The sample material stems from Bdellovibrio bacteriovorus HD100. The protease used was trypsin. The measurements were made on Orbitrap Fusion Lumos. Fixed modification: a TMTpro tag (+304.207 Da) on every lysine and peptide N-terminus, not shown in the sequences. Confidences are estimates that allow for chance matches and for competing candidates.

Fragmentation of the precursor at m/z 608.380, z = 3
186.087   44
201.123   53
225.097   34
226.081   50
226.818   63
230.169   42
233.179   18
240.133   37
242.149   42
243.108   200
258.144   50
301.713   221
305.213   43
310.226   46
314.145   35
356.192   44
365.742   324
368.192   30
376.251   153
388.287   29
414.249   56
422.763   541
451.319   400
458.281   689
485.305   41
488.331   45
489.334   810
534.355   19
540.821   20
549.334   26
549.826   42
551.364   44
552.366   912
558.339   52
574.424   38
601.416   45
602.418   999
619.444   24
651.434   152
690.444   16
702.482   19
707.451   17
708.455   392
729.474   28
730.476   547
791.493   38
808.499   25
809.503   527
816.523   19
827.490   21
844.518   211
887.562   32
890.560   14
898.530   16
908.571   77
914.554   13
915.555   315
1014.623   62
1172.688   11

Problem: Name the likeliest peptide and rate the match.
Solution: ALIQNAVTGVTK
Confidence: near certain

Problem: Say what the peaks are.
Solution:
* 451.319 = y1
* 552.366 = y2
* 651.434 = y3
* 708.455 = y4
* 809.503 = y5
* 908.571 = y6
* 376.251 = b1
* 489.334 = b2
* 602.418 = b3
* 730.476 = b4
* 844.518 = b5
* 915.555 = b6
* 1014.623 = b7
* 1172.688 = b9
* 534.355 = y2-H2O
* 690.444 = y4-H2O
* 791.493 = y5-H2O
* 890.560 = y6-H2O
* 827.490 = b5-NH3
* 898.530 = b6-NH3
* 574.424 = a3
* 702.482 = a4
* 816.523 = a5
* 887.562 = a6
* 186.087 = internal-NA
* 201.123 = internal-VT
* 240.133 = internal-VTG-H2O
* 242.149 = internal-IQ
* 243.108 = internal-QN
* 258.144 = internal-VTG
* 314.145 = internal-QNA
* 356.192 = internal-IQN
* 305.213 = whole tag

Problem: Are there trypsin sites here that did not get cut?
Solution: No.

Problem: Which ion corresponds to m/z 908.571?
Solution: The peak at m/z 908.571 is assigned to y6, which represents the last 6 residues (VTGVTK), charge 1+.